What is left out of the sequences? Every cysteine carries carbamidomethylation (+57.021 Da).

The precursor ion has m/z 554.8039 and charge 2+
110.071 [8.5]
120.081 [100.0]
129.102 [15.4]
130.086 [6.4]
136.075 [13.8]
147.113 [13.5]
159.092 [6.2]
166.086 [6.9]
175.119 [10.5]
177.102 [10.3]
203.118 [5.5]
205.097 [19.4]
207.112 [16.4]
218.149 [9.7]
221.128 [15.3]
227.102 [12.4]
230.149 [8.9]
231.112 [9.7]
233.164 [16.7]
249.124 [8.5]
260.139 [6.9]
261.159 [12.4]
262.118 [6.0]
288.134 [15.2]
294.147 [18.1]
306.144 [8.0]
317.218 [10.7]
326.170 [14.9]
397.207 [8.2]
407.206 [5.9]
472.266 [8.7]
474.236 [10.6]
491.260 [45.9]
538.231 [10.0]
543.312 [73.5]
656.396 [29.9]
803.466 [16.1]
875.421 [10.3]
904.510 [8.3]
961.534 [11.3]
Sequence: FGTFLPEVAK [99%]
Modifications: none; Molecular formula: C54H81N11O14; Calculated mass: 1107.5964 Da; Mass error: -2.9 ppm; Organism: Homo sapiens; Observed mass: 1107.593 Da
Labelled peaks:
120.08,imm(F)
543.31,y5
656.40,y6
205.10,b2
233.16,FL-CO internal
803.47,y7
129.10,y1-H2O
221.13,TF-CO internal
288.13,b3-H2O
326.17,PEV internal
147.11,y1
227.10,PE internal
261.16,FL internal
961.53,y9
317.22,y3
177.10,a2
231.11,TF-H2O internal
218.15,y2
472.27,y9-H2O++
249.12,TF internal
904.51,y8
397.21,PEVA internal
306.14,b3
130.09,y1-NH3

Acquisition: The sample was prepared from Homo sapiens. Sample conditions: material: saliva; clinical group: healthy; fraction: 8. Peptide fragmentation: HCD.